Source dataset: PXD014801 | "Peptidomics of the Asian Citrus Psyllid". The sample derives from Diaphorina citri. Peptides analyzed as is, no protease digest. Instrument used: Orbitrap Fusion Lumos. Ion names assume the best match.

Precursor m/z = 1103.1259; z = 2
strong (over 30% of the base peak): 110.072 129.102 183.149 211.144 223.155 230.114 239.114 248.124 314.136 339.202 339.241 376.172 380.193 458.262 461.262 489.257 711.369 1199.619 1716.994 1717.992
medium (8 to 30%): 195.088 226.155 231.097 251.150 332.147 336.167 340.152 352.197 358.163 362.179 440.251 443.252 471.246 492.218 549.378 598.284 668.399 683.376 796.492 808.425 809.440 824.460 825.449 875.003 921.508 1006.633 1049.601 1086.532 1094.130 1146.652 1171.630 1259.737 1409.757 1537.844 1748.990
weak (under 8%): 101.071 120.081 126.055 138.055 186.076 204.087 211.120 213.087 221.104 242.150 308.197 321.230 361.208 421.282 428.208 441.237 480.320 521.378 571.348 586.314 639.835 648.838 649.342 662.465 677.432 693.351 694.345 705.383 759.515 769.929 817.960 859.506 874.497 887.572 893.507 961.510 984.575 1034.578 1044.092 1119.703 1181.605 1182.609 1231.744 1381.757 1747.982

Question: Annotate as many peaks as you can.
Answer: 248.12 is y_2+ +QT, 361.21 is y_3+ +I, 458.26 is y_4+ +P, 571.35 is y_5+ +I, 668.40 is y_6+ +P, 796.49 is y_7+ +K, 1006.63 is y_9+ +PI, 1119.70 is y_10+ +L, 1716.99 is y_15+, 239.11 is b_2+ +HT, 376.17 is b_3+ +H, 489.26 is b_4+ +I, 586.31 is b_5+ +P, 1086.53 is b_9+, 1199.62 is b_10+ +L, 648.84 is b_11++ +P, 1409.76 is b_12+ +I, 705.38 is b_12++, 1537.84 is b_13+ +K, 817.96 is b_14++ +P, 1747.98 is b_15+ +I, 874.50 is b_15++, 230.11 is y_2-H2O+, 231.10 is y_2-NH3+, 440.25 is y_4-H2O+, 441.24 is y_4-NH3+, 1231.74 is y_11-NH3+, 221.10 is b_2-H2O+, 358.16 is b_3-H2O+, 471.25 is b_4-H2O+, 1181.61 is b_10-H2O+, 639.84 is b_11-H2O++, 809.44 is b_14-NH3++, 211.12 is a_2+, 461.26 is a_4+, 1171.63 is a_10+, 1381.76 is a_12+, 1094.13 is parent-H2O++, 183.15 is int(IP-CO), 211.14 is int(IP), 223.16 is int(HI-CO), 226.16 is int(PK), 242.15 is int(IQ), 251.15 is int(HI), 308.20 is int(PIP), 339.20 is int(PIQ), 339.24 is int(IPK), 352.20 is int(THI), 421.28 is int(PIPI), 549.38 is int(PIKPI), 598.28 is int(PKENE), 711.37 is int(PKENEL), 101.07 is imm. Q, 110.07 is imm. H, 649.34 is b_11++ 13C, 875.00 is b_15++ 13C, 1182.61 is b_10-H2O+ 13C, 1717.99 is y_15+ 13C, 1748.99 is b_15+ 13C

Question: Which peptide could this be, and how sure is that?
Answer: HTHIPKENELPIKPIPIQT, very strong, 99%

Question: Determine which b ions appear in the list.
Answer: b2, b3, b4, b5, b9, b10, b11, b12, b13, b14 and b15.

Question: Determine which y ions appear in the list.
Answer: y2, y3, y4, y5, y6, y7, y9, y10 and y15.